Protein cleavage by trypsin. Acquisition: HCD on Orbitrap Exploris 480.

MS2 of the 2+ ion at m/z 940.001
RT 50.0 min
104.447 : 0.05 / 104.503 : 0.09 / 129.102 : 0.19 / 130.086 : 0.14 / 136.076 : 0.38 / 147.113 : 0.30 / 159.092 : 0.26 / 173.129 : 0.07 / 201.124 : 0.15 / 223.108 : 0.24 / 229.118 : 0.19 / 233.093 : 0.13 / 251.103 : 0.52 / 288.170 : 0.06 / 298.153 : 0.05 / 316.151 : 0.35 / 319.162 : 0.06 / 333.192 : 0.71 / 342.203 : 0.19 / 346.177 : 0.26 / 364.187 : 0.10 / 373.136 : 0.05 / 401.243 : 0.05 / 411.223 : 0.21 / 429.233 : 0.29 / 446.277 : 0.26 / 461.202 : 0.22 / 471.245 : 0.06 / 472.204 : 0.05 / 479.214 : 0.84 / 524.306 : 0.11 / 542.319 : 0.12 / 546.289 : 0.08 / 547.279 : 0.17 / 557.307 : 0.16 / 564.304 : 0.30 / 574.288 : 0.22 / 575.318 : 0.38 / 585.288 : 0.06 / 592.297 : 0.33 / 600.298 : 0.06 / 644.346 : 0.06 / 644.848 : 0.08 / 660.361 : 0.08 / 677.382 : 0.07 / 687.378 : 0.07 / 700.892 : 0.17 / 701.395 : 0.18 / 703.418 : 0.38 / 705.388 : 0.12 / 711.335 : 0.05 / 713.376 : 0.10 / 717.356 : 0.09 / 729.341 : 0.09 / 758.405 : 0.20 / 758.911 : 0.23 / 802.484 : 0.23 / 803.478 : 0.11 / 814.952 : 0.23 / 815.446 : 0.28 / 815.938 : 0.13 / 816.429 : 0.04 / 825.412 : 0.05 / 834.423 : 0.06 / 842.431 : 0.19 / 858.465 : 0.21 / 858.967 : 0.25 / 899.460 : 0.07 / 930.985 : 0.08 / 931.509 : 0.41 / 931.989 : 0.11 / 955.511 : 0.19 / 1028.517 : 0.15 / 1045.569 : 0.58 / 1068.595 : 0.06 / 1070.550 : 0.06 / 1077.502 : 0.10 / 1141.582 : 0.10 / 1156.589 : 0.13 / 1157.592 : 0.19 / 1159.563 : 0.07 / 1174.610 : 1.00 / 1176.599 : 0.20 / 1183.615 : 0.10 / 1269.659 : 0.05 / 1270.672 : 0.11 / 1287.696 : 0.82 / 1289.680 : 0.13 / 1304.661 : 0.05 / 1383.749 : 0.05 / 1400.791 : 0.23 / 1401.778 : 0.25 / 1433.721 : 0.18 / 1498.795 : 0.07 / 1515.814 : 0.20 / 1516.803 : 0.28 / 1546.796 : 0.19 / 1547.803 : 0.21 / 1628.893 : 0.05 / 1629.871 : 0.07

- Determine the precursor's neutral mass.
  Neutral mass = 2 × (m/z − 1.00728) = 1877.987 Da.

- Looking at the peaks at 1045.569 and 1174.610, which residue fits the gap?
  Difference 129.041, in line with glutamate (E) (residue mass 129.043).

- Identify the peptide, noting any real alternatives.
  1) YSLDLLENEVKELWK: 99%

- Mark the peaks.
  147.113 -> y1; 333.192 -> y2; 446.277 -> y3; 575.318 -> y4; 703.418 -> y5; 802.484 -> y6; 1045.569 -> y8; 1174.610 -> y9; 1287.696 -> y10; 644.346 -> y10 2+; 1400.791 -> y11; 700.892 -> y11 2+; 1515.814 -> y12; 758.405 -> y12 2+; 1628.893 -> y13; 814.952 -> y13 2+; 858.465 -> y14 2+; 251.103 -> b2; 364.187 -> b3; 479.214 -> b4; 592.297 -> b5; 705.388 -> b6; 834.423 -> b7; 1077.502 -> b9; 1304.661 -> b11; 1433.721 -> b12; 717.356 -> b12 2+; 1546.796 -> b13; 129.102 -> y1-H2O; 130.086 -> y1-NH3; 557.307 -> y4-H2O; 1156.589 -> y9-H2O; 1157.592 -> y9-NH3; 1270.672 -> y10-NH3; 1383.749 -> y11-NH3; 1498.795 -> y12-NH3; 233.093 -> b2-H2O; 346.177 -> b3-H2O; 461.202 -> b4-H2O; 574.288 -> b5-H2O; 687.378 -> b6-H2O; 1159.563 -> b10-NH3; 223.108 -> a2; 564.304 -> a5; 677.382 -> a6; 930.985 -> precursor-H2O 2+; 173.129 -> internal SL-CO; 201.124 -> internal SL; 229.118 -> internal LD; 316.151 -> internal SLD; 342.203 -> internal LDL; 373.136 -> internal ENE; 429.233 -> internal SLDL; 471.245 -> internal DLLE; 472.204 -> internal ENEV; 136.076 -> imm(Y); 159.092 -> imm(W); 644.848 -> y10 2+ isotope; 701.395 -> y11 2+ isotope; 758.911 -> y12 2+ isotope; 858.967 -> y14 2+ isotope; 1547.803 -> b13 isotope

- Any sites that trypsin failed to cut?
  Yes, 1; the enzyme did not cut after K11.

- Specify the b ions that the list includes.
  b2, b3, b4, b5, b6, b7, b9, b11, b12 and b13.